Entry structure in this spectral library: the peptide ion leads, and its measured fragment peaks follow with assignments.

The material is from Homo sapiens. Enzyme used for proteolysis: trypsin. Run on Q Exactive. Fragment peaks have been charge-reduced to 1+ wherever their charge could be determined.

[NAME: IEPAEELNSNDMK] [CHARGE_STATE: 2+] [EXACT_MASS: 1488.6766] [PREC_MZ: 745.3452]
	141.101	6% PA-28 internal
	147.112	1% y1
	169.096	10% PA internal
	175.117	1%
	199.180	3%
	215.139	14% a2
	228.135	2% LN internal
	230.112	3%
	243.133	8% b2
	250.019	1%
	255.145	3%
	278.152	9% y2
	298.139	8% EPA internal
	303.230	1%
	421.281	1%
	427.182	8% EPAE internal
	480.895	1%
	512.271	2%
	547.444	2%
	560.276	3%
	594.252	5% y5
	616.455	2%
	630.354	15%
	654.313	2%
	656.201	2%
	659.341	2%
	708.299	8% y6
	792.104	2%
	821.378	8% y7
	915.481	2%
	950.423	9% y8
	970.411	7%
	1079.467	19% y9
	1150.509	9% y10
	1247.553	100% y11
	1264.559	6%
	1377.712	2%
	1445.104	2%
Estimated confidence: 0.99

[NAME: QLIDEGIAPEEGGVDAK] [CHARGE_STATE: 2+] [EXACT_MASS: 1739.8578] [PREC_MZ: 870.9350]
	141.459	4%
	177.443	4%
	197.128	5%
	214.153	23% a2
	224.139	7% b2-18
	242.148	12% b2
	245.076	5% DE internal
	302.097	11% DEG internal
	310.211	8%
	333.177	5% y3
	355.234	20% b3
	373.082	6%
	546.293	6% y6
	581.291	7% b5-18
	619.414	6%
	639.290	20% b6-17
	675.328	7% y7
	769.414	6% b7
	901.422	100% y9
	972.453	80% y10
	1085.547	7% y11
	1142.562	34% y12
	1257.186	8%
	1386.630	27% y14
	1387.610	21%
	1499.714	20% y15
	1722.843	22%
Estimated confidence: 0.99

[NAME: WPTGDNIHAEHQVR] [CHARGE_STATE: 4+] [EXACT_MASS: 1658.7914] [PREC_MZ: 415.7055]
	141.101	18%
	142.064	2%
	143.117	2%
	147.112	4%
	157.132	9%
	158.092	2% y1-17
	159.078	2%
	159.091	29% imm. W
	169.328	2%
	170.059	52%
	171.112	8%
	172.070	3%
	173.127	2%
	175.118	13% y1
	175.130	1%
	183.111	3%
	185.164	3%
	187.085	4%
	187.143	4%
	199.107	2%
	199.179	1%
	200.138	2%
	201.122	3%
	202.693	1%
	204.133	2%
	213.053	1%
	222.620	1%
	240.132	2%
	251.148	3%
	272.174	17%
	287.097	2% GDN internal
	300.169	9%
	347.166	2%
	370.198	3% y6^2
	387.271	2%
	402.241	4% y3
	434.198	7%
	472.287	2%
	485.195	2% PTGDN internal
	495.271	2% y8^2
	499.225	2%
	499.613	2%
	529.267	3%
	531.249	100%
	539.306	10% y4
	602.349	4%
	609.798	3% y10^2
	617.329	4%
	645.356	13%
	668.344	4% y5
	680.316	3% y12-17^2
	693.817	2% b12^2
	739.379	20% y6
	750.558	2%
	774.564	2%
	849.484	2%
	854.874	2%
	876.440	31% y7
	1103.560	5% y9
	1275.618	18% y11
	1376.657	31% y12
	1473.709	21% y13
	1634.226	3%
	1683.289	3%
Estimated confidence: 0.99

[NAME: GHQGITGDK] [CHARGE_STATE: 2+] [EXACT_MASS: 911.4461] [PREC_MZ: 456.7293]
	140.513	2%
	147.112	12% y1
	167.092	13% a2
	169.095	2%
	173.092	4%
	175.118	5%
	177.419	2%
	178.060	13%
	186.123	4%
	195.087	38% b2
	226.118	3%
	231.909	2%
	266.123	3%
	284.135	3%
	288.109	3%
	289.644	3%
	305.135	3% b3-18
	309.049	2%
	319.154	2%
	323.145	6% b3
	356.194	4%
	364.704	35%
	383.192	6%
	392.195	26%
	392.704	4%
	420.207	12% y4
	439.213	13%
	441.220	12%
	447.225	14%
	503.293	5%
	590.312	14% y6
	591.297	4%
	598.301	5%
	631.350	7%
	637.314	4%
	701.347	17% y7-17
	711.289	4%
	718.366	15% y7
	728.406	22%
	911.477	100%
Estimated confidence: 0.95